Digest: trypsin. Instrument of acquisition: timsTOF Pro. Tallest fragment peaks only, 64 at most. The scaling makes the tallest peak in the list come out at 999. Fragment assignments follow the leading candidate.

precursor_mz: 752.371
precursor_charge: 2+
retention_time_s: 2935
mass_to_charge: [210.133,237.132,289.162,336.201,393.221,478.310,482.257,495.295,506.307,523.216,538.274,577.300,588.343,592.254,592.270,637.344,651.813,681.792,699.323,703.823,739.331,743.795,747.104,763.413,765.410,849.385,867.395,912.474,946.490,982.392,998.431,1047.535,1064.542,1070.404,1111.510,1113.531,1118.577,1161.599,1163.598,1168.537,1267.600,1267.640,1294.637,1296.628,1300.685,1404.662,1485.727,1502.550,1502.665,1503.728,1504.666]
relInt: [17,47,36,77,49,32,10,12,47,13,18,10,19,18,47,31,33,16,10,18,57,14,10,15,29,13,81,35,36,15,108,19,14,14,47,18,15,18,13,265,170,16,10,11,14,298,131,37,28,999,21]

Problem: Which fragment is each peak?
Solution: 237.132 (b2); 289.162 (y2); 336.201 (b3); 393.221 (b4); 478.310 (a5); 506.307 (b5); 592.270 (y5); 637.344 (b6); 739.331 (y6); 765.410 (b7); 849.385 (y7-18); 867.395 (y7); 912.474 (b8); 998.431 (y8); 1111.510 (y9); 1168.537 (y10); 1267.600 (y11); 1404.662 (y12); 1503.728 (prec)

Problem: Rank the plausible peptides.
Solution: VHVGLMQFSTDNR (confident)

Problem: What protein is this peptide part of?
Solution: VWFA domain-containing protein (A0A8C9XAL7, Sander lucioperca), residues 596 to 608 (not unique: other genes encoding it, 2).

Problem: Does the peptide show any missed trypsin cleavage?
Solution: It has none.

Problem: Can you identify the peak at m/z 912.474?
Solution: The peak at m/z 912.474 comes from b8, that is, the first 8 residues (VHVGLMQF), charge 1+.